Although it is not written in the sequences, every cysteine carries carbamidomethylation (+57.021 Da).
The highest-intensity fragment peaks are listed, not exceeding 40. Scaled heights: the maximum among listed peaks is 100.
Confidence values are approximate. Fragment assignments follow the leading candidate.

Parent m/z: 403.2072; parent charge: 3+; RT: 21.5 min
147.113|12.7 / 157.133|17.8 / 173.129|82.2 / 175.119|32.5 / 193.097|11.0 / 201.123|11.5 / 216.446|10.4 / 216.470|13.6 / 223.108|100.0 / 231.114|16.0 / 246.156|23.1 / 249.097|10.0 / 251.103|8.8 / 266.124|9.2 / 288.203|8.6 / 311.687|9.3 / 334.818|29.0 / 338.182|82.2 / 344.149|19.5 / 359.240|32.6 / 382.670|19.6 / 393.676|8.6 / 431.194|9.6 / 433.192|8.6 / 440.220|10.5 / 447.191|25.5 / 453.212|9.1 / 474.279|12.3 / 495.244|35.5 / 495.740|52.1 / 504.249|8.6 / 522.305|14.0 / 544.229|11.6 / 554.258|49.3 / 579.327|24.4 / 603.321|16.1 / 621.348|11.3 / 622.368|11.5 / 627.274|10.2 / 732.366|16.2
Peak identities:
147.113 y1
474.279 y4
603.321 y5
732.366 y6
440.220 y7^2
504.249 y8^2
201.123 b2
495.244 y8-H2O^2
495.740 y8-NH3^2
173.129 a2
What it could be:
#1 TVQFEENGRK, probability 0.99
Calculated monoisotopic mass: 1206.5993 Da
Error: +0.4 ppm
Bond coverage: 6 of 9
Species: Bos taurus
Order not shown by the fragments: T1-V2, N7-R9

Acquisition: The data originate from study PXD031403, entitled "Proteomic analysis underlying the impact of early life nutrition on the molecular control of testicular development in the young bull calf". The sample is from Bos taurus. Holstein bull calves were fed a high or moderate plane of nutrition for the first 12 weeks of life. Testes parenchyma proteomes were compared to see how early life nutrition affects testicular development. The protease here was trypsin. Tandem mass spectra were obtained on Q Exactive by means of HCD fragmentation.